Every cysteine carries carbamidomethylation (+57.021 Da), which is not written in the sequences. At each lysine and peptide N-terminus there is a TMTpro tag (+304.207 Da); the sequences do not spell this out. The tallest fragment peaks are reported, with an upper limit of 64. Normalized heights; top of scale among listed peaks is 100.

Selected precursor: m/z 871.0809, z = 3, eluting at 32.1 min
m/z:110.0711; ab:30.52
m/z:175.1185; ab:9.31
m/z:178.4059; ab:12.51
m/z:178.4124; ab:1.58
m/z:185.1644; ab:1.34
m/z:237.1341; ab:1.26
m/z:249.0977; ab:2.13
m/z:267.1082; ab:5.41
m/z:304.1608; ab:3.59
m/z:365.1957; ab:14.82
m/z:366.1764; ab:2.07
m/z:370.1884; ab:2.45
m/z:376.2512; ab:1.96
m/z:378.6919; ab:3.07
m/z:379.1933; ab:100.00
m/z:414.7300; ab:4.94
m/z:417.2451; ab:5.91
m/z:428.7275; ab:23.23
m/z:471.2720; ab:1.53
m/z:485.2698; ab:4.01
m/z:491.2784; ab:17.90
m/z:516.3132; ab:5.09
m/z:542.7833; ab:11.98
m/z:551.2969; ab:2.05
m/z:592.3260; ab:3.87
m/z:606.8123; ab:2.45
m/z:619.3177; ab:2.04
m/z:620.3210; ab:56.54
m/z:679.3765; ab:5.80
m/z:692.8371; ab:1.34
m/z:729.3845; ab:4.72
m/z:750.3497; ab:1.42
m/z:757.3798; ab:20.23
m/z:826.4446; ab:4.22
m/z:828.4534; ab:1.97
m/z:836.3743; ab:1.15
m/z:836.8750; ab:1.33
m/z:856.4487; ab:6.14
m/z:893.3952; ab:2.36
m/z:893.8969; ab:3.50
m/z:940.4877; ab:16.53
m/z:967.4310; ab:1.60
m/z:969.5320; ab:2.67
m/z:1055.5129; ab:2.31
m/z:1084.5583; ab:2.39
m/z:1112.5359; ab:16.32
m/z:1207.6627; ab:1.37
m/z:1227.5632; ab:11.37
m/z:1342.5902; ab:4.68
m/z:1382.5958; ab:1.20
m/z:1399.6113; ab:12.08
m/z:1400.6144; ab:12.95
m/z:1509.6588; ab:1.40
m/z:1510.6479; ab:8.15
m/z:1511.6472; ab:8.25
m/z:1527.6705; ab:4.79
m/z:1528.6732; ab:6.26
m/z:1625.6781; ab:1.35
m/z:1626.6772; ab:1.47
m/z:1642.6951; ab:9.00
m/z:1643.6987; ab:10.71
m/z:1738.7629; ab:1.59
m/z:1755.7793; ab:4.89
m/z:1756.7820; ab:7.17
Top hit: ADEHVIDQGDDGDNFYVIER
Probability correct: 99%
Mods: only the fixed ones
Theoretical neutral mass: 2610.2159 Da
Error: +1.9 ppm
Intensity explained: 91%
Bonds covered: 19 of 19
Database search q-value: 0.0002
Observed mass: 2610.221 Da
Order taken from the database: none
Identified fragments: {"110.0711": "immonium H", "175.1185": "y1", "237.1341": "internal HV", "249.0977": "internal EH-H2O", "267.1082": "internal EH", "304.1608": "y2", "366.1764": "internal EHV", "370.1884": "b4-H2O++", "376.2512": "b1", "379.1933": "b4++", "417.2451": "y3", "428.7275": "b5++", "485.2698": "b6++", "491.2784": "b2", "516.3132": "y4", "542.7833": "b7++", "592.3260": "a3", "606.8123": "b8++", "620.3210": "b3", "679.3765": "y5", "692.8371": "b10++", "729.3845": "a4", "750.3497": "b11++", "757.3798": "b4", "826.4446": "y6", "828.4534": "a5", "836.3743": "b13++", "836.8750": "b13++ iso1", "856.4487": "b5", "893.3952": "b14++", "893.8969": "b14++ iso1", "940.4877": "y7", "969.5320": "b6", "1055.5129": "y8", "1084.5583": "b7", "1112.5359": "y9", "1227.5632": "y10", "1342.5902": "y11", "1382.5958": "y12-NH3", "1399.6113": "y12", "1400.6144": "y12 iso1", "1509.6588": "y13-H2O", "1510.6479": "y13-NH3", "1511.6472": "y13-NH3 iso1", "1527.6705": "y13", "1528.6732": "y13 iso1", "1625.6781": "y14-NH3", "1626.6772": "y14-NH3 iso1", "1642.6951": "y14", "1643.6987": "y14 iso1", "1738.7629": "y15-NH3", "1755.7793": "y15", "1756.7820": "y15 iso1"}

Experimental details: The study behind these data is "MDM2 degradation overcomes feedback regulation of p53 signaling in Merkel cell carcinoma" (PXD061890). The specimen is from Homo sapiens. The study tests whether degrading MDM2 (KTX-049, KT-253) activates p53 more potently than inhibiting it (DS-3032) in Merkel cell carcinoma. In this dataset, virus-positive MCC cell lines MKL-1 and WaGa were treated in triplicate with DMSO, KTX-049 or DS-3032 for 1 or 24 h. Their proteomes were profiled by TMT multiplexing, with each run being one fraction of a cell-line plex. Protease for the digest: trypsin. The spectra come from Orbitrap Fusion Lumos, and fragmentation was by HCD.